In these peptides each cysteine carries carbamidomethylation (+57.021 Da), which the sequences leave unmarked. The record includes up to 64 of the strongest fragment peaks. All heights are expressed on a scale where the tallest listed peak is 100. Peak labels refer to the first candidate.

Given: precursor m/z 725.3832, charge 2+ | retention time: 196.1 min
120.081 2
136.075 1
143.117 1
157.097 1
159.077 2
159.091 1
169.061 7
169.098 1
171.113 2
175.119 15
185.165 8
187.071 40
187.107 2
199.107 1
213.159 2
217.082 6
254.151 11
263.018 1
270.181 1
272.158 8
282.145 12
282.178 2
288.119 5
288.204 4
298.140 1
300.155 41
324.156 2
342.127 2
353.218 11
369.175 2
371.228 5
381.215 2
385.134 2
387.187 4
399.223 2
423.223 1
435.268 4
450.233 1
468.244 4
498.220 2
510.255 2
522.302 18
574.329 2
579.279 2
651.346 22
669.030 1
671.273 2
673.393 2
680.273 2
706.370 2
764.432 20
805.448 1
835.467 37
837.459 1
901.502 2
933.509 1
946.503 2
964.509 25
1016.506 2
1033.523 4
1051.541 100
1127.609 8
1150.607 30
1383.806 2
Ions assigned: 175.119: y1 +R, 288.204: y2 +I, 435.268: y3 +F, 522.302: y4 +S, 651.346: y5 +E, 764.432: y6 +I, 835.467: y7 +A, 964.509: y8 +E, 1051.541: y9 +S, 1150.607: y10 +V, 187.071: b2 +EG, 300.155: b3 +L, 399.223: b4 +V, 946.503: y8-H2O, 1033.523: y9-H2O, 169.061: b2-H2O, 282.145: b3-H2O, 381.215: b4-H2O, 468.244: b5-H2O, 159.077: a2, 272.158: a3, 371.228: a4, 143.117: internal GL-CO, 169.098: internal VS-H2O, 171.113: internal GL, 185.165: internal LV-CO, 187.107: internal VS, 213.159: internal LV, 217.082: internal SE, 270.181: internal GLV, 288.119: internal SEA, 387.187: internal VSEA, 120.081: immonium F
Proposed peptides:
- EGLVSEAIESFIR: 99%
Calculated monoisotopic mass: 1448.7511 Da
Share of listed intensity explained: 85%
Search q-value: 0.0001
Order taken from the database: E1-G2

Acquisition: Cleaved with trypsin. Note that the instrument was Q Exactive.